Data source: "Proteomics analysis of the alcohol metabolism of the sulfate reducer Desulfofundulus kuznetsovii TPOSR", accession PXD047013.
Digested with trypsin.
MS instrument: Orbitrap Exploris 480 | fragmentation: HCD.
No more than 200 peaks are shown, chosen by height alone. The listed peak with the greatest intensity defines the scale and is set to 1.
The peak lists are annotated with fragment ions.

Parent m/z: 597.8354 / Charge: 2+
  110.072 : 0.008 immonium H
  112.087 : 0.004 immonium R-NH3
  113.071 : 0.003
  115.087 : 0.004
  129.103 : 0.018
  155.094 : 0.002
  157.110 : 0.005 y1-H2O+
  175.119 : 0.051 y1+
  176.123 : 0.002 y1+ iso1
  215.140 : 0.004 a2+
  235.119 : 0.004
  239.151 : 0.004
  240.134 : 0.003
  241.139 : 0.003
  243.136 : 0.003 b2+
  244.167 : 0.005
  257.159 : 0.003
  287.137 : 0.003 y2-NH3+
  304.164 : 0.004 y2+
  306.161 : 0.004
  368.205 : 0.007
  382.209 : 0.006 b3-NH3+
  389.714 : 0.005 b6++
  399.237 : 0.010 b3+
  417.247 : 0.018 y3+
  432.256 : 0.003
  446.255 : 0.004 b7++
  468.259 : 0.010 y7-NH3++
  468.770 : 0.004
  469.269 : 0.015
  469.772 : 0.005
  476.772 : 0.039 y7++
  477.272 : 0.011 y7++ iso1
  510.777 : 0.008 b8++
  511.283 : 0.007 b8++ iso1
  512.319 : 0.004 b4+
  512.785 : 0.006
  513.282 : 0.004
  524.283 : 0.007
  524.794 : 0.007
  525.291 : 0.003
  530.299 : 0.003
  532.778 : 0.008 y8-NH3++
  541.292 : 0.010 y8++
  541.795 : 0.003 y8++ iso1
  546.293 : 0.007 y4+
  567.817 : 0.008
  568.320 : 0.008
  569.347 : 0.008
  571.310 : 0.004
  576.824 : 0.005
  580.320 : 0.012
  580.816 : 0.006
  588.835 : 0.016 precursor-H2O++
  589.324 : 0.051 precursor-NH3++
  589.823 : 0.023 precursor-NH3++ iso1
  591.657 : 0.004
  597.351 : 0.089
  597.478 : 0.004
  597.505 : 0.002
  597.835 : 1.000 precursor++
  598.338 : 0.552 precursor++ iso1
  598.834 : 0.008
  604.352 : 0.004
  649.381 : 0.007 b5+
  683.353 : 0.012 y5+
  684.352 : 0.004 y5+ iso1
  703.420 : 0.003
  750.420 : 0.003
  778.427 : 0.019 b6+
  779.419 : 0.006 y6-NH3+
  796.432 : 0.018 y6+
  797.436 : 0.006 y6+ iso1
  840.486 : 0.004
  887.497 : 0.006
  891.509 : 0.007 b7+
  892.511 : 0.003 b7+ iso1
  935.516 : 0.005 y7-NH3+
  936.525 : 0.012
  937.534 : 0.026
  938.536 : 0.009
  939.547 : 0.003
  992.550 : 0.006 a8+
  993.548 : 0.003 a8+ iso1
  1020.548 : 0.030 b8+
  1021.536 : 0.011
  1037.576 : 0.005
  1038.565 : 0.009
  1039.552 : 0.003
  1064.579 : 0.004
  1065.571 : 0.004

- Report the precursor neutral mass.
  Applying (m/z − 1.00728) × 2 yields 1193.656 Da.

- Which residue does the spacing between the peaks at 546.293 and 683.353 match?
  A gap of 137.060 fits histidine (H), residue mass 137.059.

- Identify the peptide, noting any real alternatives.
  IERLHELER - secure

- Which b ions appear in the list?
  b2, b3, b4, b5, b6, b7 and b8.

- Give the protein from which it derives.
  Small ribosomal subunit protein uS2 (rpsB, A0A1M6B2R9, Desulfofundulus thermosubterraneus), residues 111 to 119.